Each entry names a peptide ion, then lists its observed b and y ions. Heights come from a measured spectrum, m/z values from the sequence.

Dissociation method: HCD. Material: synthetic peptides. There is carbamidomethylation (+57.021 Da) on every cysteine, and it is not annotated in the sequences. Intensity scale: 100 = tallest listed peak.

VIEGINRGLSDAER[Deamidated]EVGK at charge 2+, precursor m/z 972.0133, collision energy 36
<peaks>
  147.1128 ... 22 y1
  204.1343 ... 100 y2
  213.1598 ... 31 b2
  303.2027 ... 68 y3
  342.2024 ... 6 b3
  399.2238 ... 12 b4
  432.2453 ... 57 y4
  512.3079 ... 1 b5
  577.8118 ... 9 b11++
  589.3304 ... 3 y5
  613.3304 ... 8 b12++
  677.8517 ... 10 b13++
  782.4519 ... 14 b7
  789.4101 ... 1 y7
  839.4734 ... 5 b8
  952.5574 ... 21 b9
  1039.5895 ... 10 b10
  1154.6165 ... 73 b11
  1225.6536 ... 19 b12
  1354.6962 ... 44 b13
  1640.8239 ... 5 b15
</peaks>

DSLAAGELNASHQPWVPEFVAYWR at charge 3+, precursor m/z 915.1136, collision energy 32
<peaks>
  175.1190 ... 6 y1
  203.0663 ... 6 b2
  316.1503 ... 24 b3
  361.1983 ... 3 y2
  387.1874 ... 19 b4
  458.2245 ... 6 b5
  524.2616 ... 5 y3
  534.2691 ... 12 y8++
  595.2987 ... 13 y4
  644.2886 ... 3 b7
  647.8047 ... 1 b13++
  694.3671 ... 8 y5
  696.3311 ... 2 b14++
  789.3708 ... 1 b15++
  841.4355 ... 18 y6
  857.9281 ... 1 y13++
  970.4781 ... 9 y7
  993.9841 ... 1 y16++
  1050.5261 ... 6 y17++
  1067.5309 ... 100 y8
  1143.5582 ... 16 y19++
  1166.5994 ... 12 y9
  1179.0768 ... 12 y20++
  1214.5953 ... 7 y21++
  1294.6022 ... 8 b13
  1352.6786 ... 3 y10
  1449.7313 ... 41 y11
  1577.7899 ... 7 y12
  1676.8027 ... 4 b16
  1714.8489 ... 2 y13
</peaks>

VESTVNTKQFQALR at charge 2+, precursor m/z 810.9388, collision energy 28
<peaks>
  175.1190 ... 18 y1
  229.1183 ... 24 b2
  288.2030 ... 8 y2
  316.1503 ... 8 b3
  359.2401 ... 11 y3
  417.1980 ... 16 b4
  487.2987 ... 10 y4
  516.2664 ... 10 b5
  553.3093 ... 12 y9++
  602.8435 ... 15 y10++
  630.3093 ... 5 b6
  634.3671 ... 23 y5
  653.3673 ... 23 y11++
  696.8834 ... 100 y12++
  731.3570 ... 5 b7
  761.4046 ... 34 y13++
  762.4257 ... 49 y6
  859.4520 ... 3 b8
  890.5207 ... 31 y7
  987.5106 ... 7 b9
  991.5684 ... 31 y8
  1105.6113 ... 84 y9
  1134.5790 ... 3 b10
  1204.6797 ... 19 y10
  1262.6376 ... 3 b11
  1305.7274 ... 8 y11
  1333.6747 ... 3 b12
  1392.7594 ... 16 y12
</peaks>

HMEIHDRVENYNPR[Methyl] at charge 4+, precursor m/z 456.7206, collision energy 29
<peaks>
  143.5973 ... 7 y2++
  189.1346 ... 18 y1
  269.1067 ... 23 b2
  286.1874 ... 98 y2
  307.1450 ... 2 b7+++
  324.6497 ... 10 b5++
  340.1678 ... 2 b8+++
  383.1819 ... 12 b9+++
  398.1493 ... 26 b3
  400.2303 ... 36 y3
  421.1963 ... 23 b10+++
  438.5497 ... 28 y10+++
  460.2138 ... 6 b7++
  476.2444 ... 12 y11+++
  509.7480 ... 2 b8++
  511.2333 ... 18 b4
  513.5650 ... 8 b12+++
  531.2780 ... 10 y8++
  562.9387 ... 9 y13+++
  574.2693 ... 28 b9++
  588.7914 ... 50 y9++
  631.2908 ... 100 b10++
  657.3209 ... 26 y10++
  677.3365 ... 6 y5
  712.8224 ... 13 b11++
  763.3192 ... 2 b6
  769.8439 ... 2 b12++
  778.3842 ... 2 y12++
</peaks>

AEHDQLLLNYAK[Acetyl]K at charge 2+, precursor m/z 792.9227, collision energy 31
<peaks>
  147.1128 ... 27 y1
  201.0870 ... 2 b2
  317.2183 ... 80 y2
  338.1459 ... 44 b3
  388.2554 ... 40 y3
  453.1729 ... 39 b4
  517.7669 ... 6 b9++
  551.3188 ... 30 y4
  581.2314 ... 46 b5
  599.2986 ... 5 b10++
  665.3617 ... 47 y5
  692.8828 ... 100 y11++
  694.3155 ... 52 b6
  757.4041 ... 3 y12++
  778.4457 ... 54 y6
  807.3995 ... 52 b7
  891.5298 ... 44 y7
  920.4836 ... 31 b8
  1004.6139 ... 29 y8
  1034.5265 ... 27 b9
  1132.6725 ... 26 y9
  1197.5898 ... 20 b10
  1247.6995 ... 43 y10
  1268.6270 ... 24 b11
  1384.7583 ... 3 y11
  1438.7325 ... 6 b12
</peaks>

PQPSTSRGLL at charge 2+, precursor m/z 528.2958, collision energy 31
<peaks>
  226.1186 ... 35 b2
  415.7402 ... 8 y8++
  545.3406 ... 1 y5
  646.3882 ... 2 y6
  733.4203 ... 5 y7
  830.4730 ... 100 y8
  958.5316 ... 2 y9
</peaks>

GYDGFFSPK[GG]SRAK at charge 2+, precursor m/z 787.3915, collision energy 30
<peaks>
  147.1128 ... 7 y1
  221.0921 ... 8 b2
  336.1190 ... 13 b3
  393.1405 ... 10 b4
  400.7405 ... 12 y6++
  444.2565 ... 11 y7++
  461.2831 ... 11 y4
  517.7907 ... 23 y8++
  540.2089 ... 8 b5
  591.3250 ... 10 y9++
  619.8356 ... 52 y10++
  677.3491 ... 31 y11++
  758.8808 ... 6 y12++
  800.4737 ... 82 y6
  887.5057 ... 100 y7
  1034.5741 ... 75 y8
  1113.5000 ... 5 b9
  1181.6426 ... 9 y9
  1238.6641 ... 10 y10
  1353.6909 ... 9 y11
</peaks>

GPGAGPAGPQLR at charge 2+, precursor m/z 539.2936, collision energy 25
<peaks>
  155.0815 ... 10 b2
  175.1190 ... 5 y1
  212.1030 ... 14 b3
  283.1401 ... 44 b4
  288.2030 ... 1 y2
  340.1616 ... 39 b5
  369.7165 ... 13 y7++
  398.2272 ... 13 y8++
  433.7458 ... 3 y9++
  437.2143 ... 2 b6
  462.2565 ... 5 y10++
  508.2514 ... 8 b7
  510.7829 ... 20 y11++
  513.3143 ... 12 y4
  565.2729 ... 5 b8
  570.3358 ... 22 y5
  641.3729 ... 5 y6
  738.4257 ... 81 y7
  795.4471 ... 100 y8
  866.4843 ... 11 y9
  903.4683 ... 3 b11
  923.5057 ... 26 y10
</peaks>

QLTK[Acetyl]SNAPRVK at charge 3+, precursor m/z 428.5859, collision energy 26
<peaks>
  147.1128 ... 9 y1
  242.1499 ... 5 b2
  250.1712 ... 12 y4++
  285.6897 ... 10 y5++
  342.7112 ... 8 y6++
  343.1976 ... 5 b3
  386.2272 ... 63 y7++
  402.2823 ... 2 y3
  471.2800 ... 58 y8++
  499.3351 ... 95 y4
  513.3031 ... 9 b4
  521.8038 ... 100 y9++
  569.3224 ... 6 b10++
  570.3722 ... 27 y5
  578.3458 ... 11 y10++
  684.4152 ... 15 y6
  771.4471 ... 33 y7
</peaks>

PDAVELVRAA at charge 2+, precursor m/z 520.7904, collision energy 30
<peaks>
  213.0870 ... 63 b2
  284.1241 ... 80 b3
  317.1932 ... 11 y3
  383.1925 ... 22 b4
  414.7505 ... 62 y8++
  416.2616 ... 22 y4
  440.7480 ... 9 b8++
  476.2665 ... 5 b9++
  512.2351 ... 10 b5
  529.3456 ... 35 y5
  625.3192 ... 5 b6
  658.3882 ... 100 y6
  724.3876 ... 15 b7
  757.4567 ... 39 y7
  828.4938 ... 95 y8
  943.5208 ... 61 y9
</peaks>

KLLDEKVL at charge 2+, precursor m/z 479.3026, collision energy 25
<peaks>
  132.1019 ... 20 y1
  231.1703 ... 30 y2
  242.1863 ... 10 b2
  413.7553 ... 100 b7++
  470.2973 ... 50 b4
  488.3079 ... 20 y4
  599.3399 ... 20 b5
  603.3348 ... 10 y5
  716.4189 ... 40 y6
  727.4349 ... 50 b6
  826.5033 ... 10 b7
  829.5029 ... 30 y7
</peaks>

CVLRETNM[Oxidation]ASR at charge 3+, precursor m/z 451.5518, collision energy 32
<peaks>
  175.1190 ... 23 y1
  240.6154 ... 2 y4++
  260.1064 ... 17 b2
  262.1510 ... 17 y2
  265.1494 ... 5 b4++
  329.6707 ... 3 b5++
  333.1881 ... 32 y3
  380.1945 ... 2 b6++
  437.2160 ... 3 b7++
  480.2235 ... 11 y4
  490.7325 ... 12 y8++
  529.2915 ... 3 b4
  547.2746 ... 100 y9++
  594.2664 ... 9 y5
  596.8088 ... 23 y10++
  658.3341 ... 5 b5
  759.3818 ... 6 b6
  824.3567 ... 3 y7
  873.4247 ... 8 b7
</peaks>